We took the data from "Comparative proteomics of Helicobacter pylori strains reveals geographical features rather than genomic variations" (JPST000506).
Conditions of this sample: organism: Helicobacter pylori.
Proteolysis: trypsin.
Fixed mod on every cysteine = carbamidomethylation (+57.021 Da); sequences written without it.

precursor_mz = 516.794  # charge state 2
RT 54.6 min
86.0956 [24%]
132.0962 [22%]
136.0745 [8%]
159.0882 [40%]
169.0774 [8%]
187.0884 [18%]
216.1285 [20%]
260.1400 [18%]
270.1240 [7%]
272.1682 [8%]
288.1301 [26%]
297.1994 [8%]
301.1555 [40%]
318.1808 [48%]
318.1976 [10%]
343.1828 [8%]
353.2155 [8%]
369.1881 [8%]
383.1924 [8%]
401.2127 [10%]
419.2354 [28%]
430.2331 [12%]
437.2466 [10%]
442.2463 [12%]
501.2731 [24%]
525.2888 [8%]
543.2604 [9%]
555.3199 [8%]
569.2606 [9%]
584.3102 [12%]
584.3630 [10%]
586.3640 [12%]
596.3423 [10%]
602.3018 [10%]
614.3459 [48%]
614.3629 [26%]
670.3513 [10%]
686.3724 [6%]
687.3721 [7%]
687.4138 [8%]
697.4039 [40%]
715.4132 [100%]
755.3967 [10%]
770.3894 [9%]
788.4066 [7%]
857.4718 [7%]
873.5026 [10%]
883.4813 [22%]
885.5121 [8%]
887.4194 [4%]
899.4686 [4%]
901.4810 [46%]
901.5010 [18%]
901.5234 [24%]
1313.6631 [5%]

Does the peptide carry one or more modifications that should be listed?
No, none to report.

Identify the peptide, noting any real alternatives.
SKVDAITWL 99%

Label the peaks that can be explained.
715.4132 [b7] | 614.3459 [b6] | 318.1808 [y2] | 901.4810 [b8] | 697.4039 [b7-18] | 419.2354 [y3] | 86.0956 [imm(L/I)] | 501.2731 [b5] | 883.4813 [b8-18] | 430.2331 [b4] | 442.2463 [b8-18(2+)] | 596.3423 [b6-18] | 401.2127 [y3-18] | 297.1994 [b3-18]